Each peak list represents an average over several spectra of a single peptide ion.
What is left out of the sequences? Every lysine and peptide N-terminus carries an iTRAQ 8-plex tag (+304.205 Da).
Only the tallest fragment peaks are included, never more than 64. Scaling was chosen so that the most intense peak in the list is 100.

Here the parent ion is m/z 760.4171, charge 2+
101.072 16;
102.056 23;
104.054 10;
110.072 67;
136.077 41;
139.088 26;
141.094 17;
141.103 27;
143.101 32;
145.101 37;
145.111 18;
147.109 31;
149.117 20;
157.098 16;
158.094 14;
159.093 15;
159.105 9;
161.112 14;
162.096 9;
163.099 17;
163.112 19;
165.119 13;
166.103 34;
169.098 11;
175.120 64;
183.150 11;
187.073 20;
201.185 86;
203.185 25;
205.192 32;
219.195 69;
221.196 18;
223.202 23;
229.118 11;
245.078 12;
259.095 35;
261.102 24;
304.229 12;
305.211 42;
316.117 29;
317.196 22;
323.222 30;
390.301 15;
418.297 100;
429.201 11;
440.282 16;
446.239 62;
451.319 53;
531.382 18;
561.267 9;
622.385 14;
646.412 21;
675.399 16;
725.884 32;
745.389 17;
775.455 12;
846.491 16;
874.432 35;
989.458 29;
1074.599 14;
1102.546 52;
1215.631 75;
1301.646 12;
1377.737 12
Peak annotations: 102.056 is immonium E; 158.094 is y1-NH3; 175.120 is y1; 305.211 is cleaved tag; 316.117 is internal DEA; 317.196 is y3; 390.301 is a1; 418.297 is b1; 429.201 is internal IDEA; 446.239 is y4; 531.382 is b2; 561.267 is y5; 646.412 is b3; 745.389 is y7; 775.455 is b4; 846.491 is b5; 874.432 is y8; 989.458 is y9; 1074.599 is b7; 1102.546 is y10
Putative peptide: LIDEAIDEAAR
How sure: 0.99
Lower-ranked matches: nothing close
Molecular formula: C58[13C]7H110N17[15N]O23
Calculated monoisotopic mass: 1518.8196 Da
Backbone bonds with an ion: 9 of 10
Protein match: Peptidyl-tRNA hydrolase (pth, P0A7D1)
Organism: Escherichia coli
Order taken from the database: none

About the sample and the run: Derived from Escherichia coli. The fragments were produced by HCD.